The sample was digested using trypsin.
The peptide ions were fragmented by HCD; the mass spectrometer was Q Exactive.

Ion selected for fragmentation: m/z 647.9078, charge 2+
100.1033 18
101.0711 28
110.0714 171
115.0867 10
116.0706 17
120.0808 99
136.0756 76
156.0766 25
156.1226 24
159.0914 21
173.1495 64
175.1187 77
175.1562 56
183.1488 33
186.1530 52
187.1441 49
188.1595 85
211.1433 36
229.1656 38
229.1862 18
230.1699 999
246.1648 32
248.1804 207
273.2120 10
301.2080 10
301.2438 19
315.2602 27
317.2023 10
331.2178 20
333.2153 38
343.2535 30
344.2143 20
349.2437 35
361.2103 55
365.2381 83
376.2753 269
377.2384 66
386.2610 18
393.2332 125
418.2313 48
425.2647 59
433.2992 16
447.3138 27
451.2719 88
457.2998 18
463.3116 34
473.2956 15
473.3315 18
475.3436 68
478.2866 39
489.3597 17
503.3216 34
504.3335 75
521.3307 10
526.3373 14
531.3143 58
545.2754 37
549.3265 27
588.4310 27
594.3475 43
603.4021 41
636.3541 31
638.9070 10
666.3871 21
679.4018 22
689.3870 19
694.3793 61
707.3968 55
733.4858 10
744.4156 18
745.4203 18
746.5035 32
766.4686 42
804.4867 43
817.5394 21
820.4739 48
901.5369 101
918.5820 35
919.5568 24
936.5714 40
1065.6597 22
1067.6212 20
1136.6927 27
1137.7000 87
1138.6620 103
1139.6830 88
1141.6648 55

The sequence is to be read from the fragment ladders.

Precursor m/z 647.9078 at 2+ works out to 1293.801 Da neutral mass.

y series, read from the C-terminus, starting from water plus a proton (19.018):
y1 376.2753: +357.2575 = K(+229.16)
y2 475.3436: +99.0683 = V
y3 588.4310: +113.0874 = L/I
y5 746.5035: +158.0725 = a gap (could be A + S, or G + T, in either order)
y6 817.5394: +71.0359 = A
y7 918.5820: +101.0426 = T
End of the y ladder to MH+: 376.23 = F with the terminal +229.16

For the b series, read from the N-terminus and start from a proton (1.007):
b1 377.2384: +376.2311 = F with the terminal +229.16
b2 478.2866: +101.0482 = T
b3 549.3265: +71.0399 = A
b4 636.3541: +87.0276 = S
b5 707.3968: +71.0427 = A
b6 820.4739: +113.0771 = L/I
b7 919.5568: +99.0829 = V
From the last b ion to the whole peptide (MH+ - H2O): 357.24 = K(+229.16)

Spectrum assigned to [+229.1629]-FTASAIVK[+229.1629] (calc. 1293.806 Da). The ladders do not distinguish L from I.

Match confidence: near certain
Assignments:
cleaved tag	230.17
y1	376.28
b7-H2O	901.54
F immonium	120.08
y5-NH3^2	365.24
y2	475.34
b1	377.24
b3-H2O	531.31
b5	707.40
b6	820.47
b2	478.29
a1	349.24
y7	918.58
y5	746.50
b4	636.35
b3	549.33
y3	588.43
b7	919.56
a5	679.40
y6	817.54
b5-H2O	689.39
a3	521.33
parent-H2O^2	638.91